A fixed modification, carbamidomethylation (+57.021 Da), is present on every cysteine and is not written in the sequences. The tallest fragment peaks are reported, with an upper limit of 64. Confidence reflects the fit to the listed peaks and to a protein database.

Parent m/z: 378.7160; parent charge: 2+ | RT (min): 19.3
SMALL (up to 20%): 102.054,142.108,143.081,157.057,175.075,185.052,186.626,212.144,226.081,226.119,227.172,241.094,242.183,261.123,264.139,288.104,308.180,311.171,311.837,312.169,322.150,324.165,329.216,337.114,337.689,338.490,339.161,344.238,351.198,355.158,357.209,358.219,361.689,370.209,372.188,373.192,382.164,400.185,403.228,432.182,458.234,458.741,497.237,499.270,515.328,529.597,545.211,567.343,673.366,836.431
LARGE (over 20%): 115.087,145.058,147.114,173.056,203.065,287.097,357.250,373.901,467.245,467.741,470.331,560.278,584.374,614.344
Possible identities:
* GDNIPKI (0.75)
* anything else (0.25)
Precursor neutral mass: 755.417 Da
Fragment annotation: 145.06 a2, 173.06 b2, 287.10 b3, 357.25 y3, 370.21 p-NH3++, 372.19 a4, 400.19 b4, 470.33 y4, 497.24 b5, 567.34 y5-NH3, 584.37 y5

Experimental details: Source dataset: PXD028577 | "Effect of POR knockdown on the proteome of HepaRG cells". The sample originates from Homo sapiens. Experimental condition: strain: HepaRG; material: differentiated HepaRG cells; genotype: vector control. Cleavage enzyme: trypsin. The instrument used was 6550 iFunnel Q-TOF LC/MS.